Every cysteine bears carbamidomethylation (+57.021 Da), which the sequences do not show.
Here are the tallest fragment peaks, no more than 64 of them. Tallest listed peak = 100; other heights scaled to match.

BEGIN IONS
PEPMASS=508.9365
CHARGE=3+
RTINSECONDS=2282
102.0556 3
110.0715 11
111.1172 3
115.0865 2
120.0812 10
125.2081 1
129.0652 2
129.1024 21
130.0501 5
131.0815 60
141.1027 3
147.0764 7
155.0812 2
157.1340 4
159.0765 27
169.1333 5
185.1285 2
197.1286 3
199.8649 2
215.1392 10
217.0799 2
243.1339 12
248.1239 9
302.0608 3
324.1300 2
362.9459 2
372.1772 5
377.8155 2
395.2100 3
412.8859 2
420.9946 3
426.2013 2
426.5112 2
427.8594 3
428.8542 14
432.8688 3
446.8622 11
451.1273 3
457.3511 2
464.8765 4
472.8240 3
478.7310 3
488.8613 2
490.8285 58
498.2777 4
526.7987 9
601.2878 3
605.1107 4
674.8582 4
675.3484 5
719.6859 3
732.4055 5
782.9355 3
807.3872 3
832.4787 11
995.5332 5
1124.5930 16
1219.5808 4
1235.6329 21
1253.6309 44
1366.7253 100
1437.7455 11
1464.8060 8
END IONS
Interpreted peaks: 147.08 is y1 | 248.12 is y2 | 832.48 is y7 | 995.53 is y8 | 498.28 is y8(2+) | 1124.59 is y9 | 1253.63 is y10 | 1366.73 is y11 | 1437.75 is y12 | 159.08 is b2 | 129.07 is y1-H2O | 130.05 is y1-NH3 | 1235.63 is y10-H2O | 674.86 is y11-H2O(2+) | 675.35 is y11-NH3(2+) | 131.08 is a2 | 157.13 is AL-CO internal | 185.13 is AL internal | 215.14 is LE-CO internal | 243.13 is LE internal | 372.18 is LEE internal | 102.06 is E immonium
Top candidate: SALEEYTKKLNTQ
Match confidence: secure
Mods: none | Error: +3.0 ppm | Cleavages seen: 8 of 12 | Measured neutral mass: 1523.788 Da

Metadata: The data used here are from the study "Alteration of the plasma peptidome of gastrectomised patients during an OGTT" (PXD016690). Taxonomy: Homo sapiens. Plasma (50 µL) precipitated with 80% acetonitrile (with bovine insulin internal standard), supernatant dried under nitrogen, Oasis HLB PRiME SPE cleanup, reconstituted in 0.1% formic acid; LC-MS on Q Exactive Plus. Conditions of this sample: material: blood plasma; extract: acetonitrile precipitation and HLB solid-phase extraction (peptides). No digest: the peptides were measured without adding a protease.